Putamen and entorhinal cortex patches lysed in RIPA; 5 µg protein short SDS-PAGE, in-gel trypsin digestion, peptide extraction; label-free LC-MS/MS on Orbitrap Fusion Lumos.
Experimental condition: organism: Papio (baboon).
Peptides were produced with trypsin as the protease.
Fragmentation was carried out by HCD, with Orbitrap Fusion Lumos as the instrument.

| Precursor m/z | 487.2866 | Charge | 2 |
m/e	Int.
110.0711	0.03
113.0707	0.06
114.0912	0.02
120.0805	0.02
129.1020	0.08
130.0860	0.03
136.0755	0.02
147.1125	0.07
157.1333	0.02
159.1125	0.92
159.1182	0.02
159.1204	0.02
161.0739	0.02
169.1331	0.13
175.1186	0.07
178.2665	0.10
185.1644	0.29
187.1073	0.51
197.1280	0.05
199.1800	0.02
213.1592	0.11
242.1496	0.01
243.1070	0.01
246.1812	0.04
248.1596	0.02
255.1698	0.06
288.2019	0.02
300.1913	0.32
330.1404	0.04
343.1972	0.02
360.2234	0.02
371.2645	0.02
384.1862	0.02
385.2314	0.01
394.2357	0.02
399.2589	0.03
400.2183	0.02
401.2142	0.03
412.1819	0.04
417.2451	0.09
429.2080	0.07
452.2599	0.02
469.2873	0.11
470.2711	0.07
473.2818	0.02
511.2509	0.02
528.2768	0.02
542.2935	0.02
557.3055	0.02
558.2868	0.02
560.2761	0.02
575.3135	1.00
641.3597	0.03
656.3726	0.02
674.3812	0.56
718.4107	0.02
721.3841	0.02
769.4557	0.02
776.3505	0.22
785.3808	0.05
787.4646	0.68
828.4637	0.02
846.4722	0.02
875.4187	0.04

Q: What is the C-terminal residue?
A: Lysine, symbol K.

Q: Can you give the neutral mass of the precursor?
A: Multiplying (m/z − 1.00728) by 2 gives a neutral mass of 972.559 Da.

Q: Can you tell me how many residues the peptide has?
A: It contains 10 residues.

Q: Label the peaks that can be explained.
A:
  147.1125 y1 +K
  246.1812 y2 +V
  360.2234 y3 +N
  417.2451 y4 +G
  575.3135 y6 +SA
  674.3812 y7 +V
  787.4646 y8 +L
  394.2357 y8 2+
  187.1073 b2 +SV
  300.1913 b3 +L
  399.2589 b4 +V
  129.1020 y1-H2O
  130.0860 y1-NH3
  343.1972 y3-NH3
  400.2183 y4-NH3
  557.3055 y6-H2O
  558.2868 y6-NH3
  656.3726 y7-H2O
  769.4557 y8-H2O
  385.2314 y8-H2O 2+
  159.1125 a2
  371.2645 a4
  185.1644 internal VL-CO
  213.1592 internal VL
  243.1070 internal AGN
  330.1404 internal SAGN

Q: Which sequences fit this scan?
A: {"SVLVSAGNVK": 0.99}

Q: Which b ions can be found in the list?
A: b2, b3 and b4.

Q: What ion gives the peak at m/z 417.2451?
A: Ion: y4. m/z: 417.2451. Corresponds to the last 4 residues (GNVK), charge 1+.

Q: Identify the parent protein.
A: Cytoplasmic dynein 1 heavy chain 1 (DYNC1H1, A0A2I3M4W4, Papio anubis), residues 2095 to 2104.